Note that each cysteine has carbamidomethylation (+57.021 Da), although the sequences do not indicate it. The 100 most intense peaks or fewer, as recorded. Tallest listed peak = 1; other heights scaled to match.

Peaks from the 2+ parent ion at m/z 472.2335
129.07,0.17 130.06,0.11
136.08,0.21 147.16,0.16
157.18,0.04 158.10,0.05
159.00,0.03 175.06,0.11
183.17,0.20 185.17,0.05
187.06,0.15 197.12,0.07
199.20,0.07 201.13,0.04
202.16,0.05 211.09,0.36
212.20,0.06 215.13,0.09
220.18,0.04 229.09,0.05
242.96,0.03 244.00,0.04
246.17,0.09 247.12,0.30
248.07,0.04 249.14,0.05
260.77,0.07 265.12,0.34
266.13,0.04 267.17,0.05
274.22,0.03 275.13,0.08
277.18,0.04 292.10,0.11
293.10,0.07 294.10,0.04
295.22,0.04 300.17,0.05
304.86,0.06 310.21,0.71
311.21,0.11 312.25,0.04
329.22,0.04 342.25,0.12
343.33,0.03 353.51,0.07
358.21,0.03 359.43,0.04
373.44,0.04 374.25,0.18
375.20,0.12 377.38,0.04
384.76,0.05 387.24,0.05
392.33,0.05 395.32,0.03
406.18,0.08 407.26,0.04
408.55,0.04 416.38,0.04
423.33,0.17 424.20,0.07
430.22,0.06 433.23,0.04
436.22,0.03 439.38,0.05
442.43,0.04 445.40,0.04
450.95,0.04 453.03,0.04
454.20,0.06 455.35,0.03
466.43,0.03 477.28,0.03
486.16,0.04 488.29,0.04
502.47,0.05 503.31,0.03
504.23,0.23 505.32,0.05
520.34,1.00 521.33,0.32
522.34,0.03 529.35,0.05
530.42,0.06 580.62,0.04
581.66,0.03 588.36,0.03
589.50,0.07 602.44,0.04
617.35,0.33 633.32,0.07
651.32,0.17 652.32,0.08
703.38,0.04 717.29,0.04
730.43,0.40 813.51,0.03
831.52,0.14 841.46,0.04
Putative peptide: EYMPLYK
Chance of being right: 0.99
Molecular formula: C45H66N8O12S
Theoretical neutral mass: 942.4521 Da
Backbone bonds with an ion: 5 of 6
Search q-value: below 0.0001
Neutral mass: 942.452 Da
Fragment matches: y1-H2O = 129.07, imm(Y) = 136.08, y1 = 147.16, a2 = 265.12, b2-H2O = 275.13, y2 = 310.21, b3-H2O = 406.18, y3 = 423.33, y4 = 520.34, y5 = 651.32, y5 M+1 = 652.32

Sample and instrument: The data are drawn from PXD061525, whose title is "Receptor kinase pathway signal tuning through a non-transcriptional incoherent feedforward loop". Source organism: Arabidopsis thaliana. Conditions of this sample: treatment: CLE45 peptide; material: roots; dose: 20 nM; time: 3 h treatment; extract: anti-GFP immunoprecipitate, gel lane 15-250 kDa. Protein digestion was performed with trypsin. The data come from Orbitrap Fusion. Expect fragment mass errors of up to 0.5 m/z.